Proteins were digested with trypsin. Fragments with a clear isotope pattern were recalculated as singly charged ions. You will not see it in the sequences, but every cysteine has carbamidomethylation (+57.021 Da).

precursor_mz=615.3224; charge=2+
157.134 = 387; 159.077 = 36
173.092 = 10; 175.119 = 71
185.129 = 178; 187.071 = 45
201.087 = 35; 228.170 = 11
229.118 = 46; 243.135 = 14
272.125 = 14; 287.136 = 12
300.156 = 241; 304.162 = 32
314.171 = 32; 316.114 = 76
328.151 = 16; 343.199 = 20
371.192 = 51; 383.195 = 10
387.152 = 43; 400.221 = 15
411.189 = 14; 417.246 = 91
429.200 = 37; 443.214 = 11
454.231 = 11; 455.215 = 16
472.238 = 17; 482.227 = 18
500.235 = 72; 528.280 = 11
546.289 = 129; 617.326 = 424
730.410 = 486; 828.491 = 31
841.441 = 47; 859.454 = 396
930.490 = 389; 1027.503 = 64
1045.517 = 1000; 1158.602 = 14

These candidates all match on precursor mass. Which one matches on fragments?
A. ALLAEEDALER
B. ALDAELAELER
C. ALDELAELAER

Answer B: ALDAELAELER. A count of matched b and y ions gives 6 for A, 14 for B and 9 for C.

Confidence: 0.99
Peak assignments:
157.134 a(2)
159.077 DA-CO internal
173.092 AE-CO internal
175.119 y(1)
185.129 b(2)
187.071 DA internal
201.087 AE internal
229.118 LD internal
243.135 EL internal
287.136 y(2)-NH3
300.156 b(3)
304.162 y(2)
314.171 AEL internal
316.114 DAE internal
343.199 a(4)
371.192 b(4)
400.221 y(3)-NH3
417.246 y(3)
429.200 LDAE internal
443.214 ELAE internal
472.238 a(5)
482.227 b(5)-H2O
500.235 b(5)
528.280 y(4)-H2O
546.289 y(4)
617.326 y(5)
730.410 y(6)
841.441 y(7)-H2O
859.454 y(7)
930.490 y(8)
1027.503 y(9)-H2O
1045.517 y(9)
1158.602 y(10)